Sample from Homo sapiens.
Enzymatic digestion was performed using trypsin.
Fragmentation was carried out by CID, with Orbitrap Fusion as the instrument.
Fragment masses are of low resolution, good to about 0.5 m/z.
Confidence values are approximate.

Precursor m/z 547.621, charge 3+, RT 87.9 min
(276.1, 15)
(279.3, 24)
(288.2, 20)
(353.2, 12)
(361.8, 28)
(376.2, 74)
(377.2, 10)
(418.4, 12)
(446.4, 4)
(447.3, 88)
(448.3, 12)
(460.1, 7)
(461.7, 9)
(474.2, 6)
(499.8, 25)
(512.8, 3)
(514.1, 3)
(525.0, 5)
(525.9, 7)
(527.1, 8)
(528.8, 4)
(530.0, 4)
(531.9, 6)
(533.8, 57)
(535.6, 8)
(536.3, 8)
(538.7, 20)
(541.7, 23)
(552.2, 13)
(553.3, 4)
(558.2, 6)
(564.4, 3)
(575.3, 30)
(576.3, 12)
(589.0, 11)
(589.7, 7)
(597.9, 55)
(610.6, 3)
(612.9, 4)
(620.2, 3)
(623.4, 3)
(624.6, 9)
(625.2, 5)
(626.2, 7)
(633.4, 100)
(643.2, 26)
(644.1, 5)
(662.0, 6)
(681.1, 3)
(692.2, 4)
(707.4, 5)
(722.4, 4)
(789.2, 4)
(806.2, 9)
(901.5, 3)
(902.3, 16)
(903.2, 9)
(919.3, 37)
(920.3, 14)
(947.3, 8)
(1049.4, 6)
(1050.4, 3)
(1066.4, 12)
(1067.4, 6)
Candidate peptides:
  LNDGNEYLFQAK(+229.16), 99%
PTMs: a TMT 6/10/11-plex tag on K12
Formula: C71[13C]4H114N17[15N]O23
Theoretical neutral mass: 1639.8409 Da
Backbone bonds with an ion: 8 of 11
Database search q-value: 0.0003
From protein: Spectrin beta chain, non-erythrocytic 1 (SPTBN1, Q01082)
Protein's organism: Homo sapiens
Precursor neutral mass: 1639.841 Da
Peak identities: 288.2 y3^2, 361.8 y4^2, 376.2 y1, 377.2 y1 isotope, 418.4 y5^2, 447.3 y2, 448.3 y2 isotope, 460.1 b8^2, 499.8 y6^2, 514.1 b5, 533.8 b9^2, 541.7 precursor-H2O^3, 558.2 y3-NH3, 564.4 y7^2, 575.3 y3, 576.3 y3 isotope, 589.0 b10-H2O^2, 597.9 b10^2, 625.2 b6-H2O, 626.2 b6-NH3, 633.4 b11^2, 643.2 b6, 644.1 b6 isotope, 707.4 y10^2, 722.4 y4, 789.2 b7-NH3, 806.2 b7, 902.3 b8-NH3, 903.2 b8-NH3 isotope, 919.3 b8, 920.3 b8 isotope, 1066.4 b9, 1067.4 b9 isotope